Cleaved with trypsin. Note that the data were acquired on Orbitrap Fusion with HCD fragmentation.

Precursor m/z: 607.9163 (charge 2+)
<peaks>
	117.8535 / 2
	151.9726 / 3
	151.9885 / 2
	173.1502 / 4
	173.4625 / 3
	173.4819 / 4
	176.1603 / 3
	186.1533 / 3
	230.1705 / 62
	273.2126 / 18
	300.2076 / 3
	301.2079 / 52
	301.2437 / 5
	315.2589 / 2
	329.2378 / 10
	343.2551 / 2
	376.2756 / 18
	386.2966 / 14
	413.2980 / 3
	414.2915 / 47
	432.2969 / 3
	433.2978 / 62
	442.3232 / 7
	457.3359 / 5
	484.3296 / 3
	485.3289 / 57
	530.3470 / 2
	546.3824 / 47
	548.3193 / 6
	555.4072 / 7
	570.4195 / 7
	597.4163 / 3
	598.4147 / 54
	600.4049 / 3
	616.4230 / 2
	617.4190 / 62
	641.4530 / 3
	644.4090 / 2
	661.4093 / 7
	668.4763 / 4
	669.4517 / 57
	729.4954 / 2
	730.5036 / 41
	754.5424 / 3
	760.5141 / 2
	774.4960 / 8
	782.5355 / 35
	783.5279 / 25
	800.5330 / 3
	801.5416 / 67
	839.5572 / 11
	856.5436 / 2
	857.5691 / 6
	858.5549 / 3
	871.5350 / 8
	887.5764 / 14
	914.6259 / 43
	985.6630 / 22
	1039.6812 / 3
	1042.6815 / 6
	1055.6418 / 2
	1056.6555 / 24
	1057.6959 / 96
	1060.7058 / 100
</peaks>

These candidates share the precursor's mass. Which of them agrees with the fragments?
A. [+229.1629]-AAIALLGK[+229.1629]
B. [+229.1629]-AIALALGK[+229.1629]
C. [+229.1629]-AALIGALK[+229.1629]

The answer is [+229.1629]-AIALALGK[+229.1629], option B.

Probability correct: 0.99
Fragment matches:
whole tag 230.17
a1 273.21
b1 301.21
y1 376.28
a2 386.30
b2 414.29
y2 433.30
a3 457.34
b3 485.33
y3 546.38
a4 570.42
b4 598.41
y4 617.42
a5 641.45
b5 669.45
y5 730.50
a6 754.54
b6 782.54
y6 801.54
b7 839.56
y7 914.63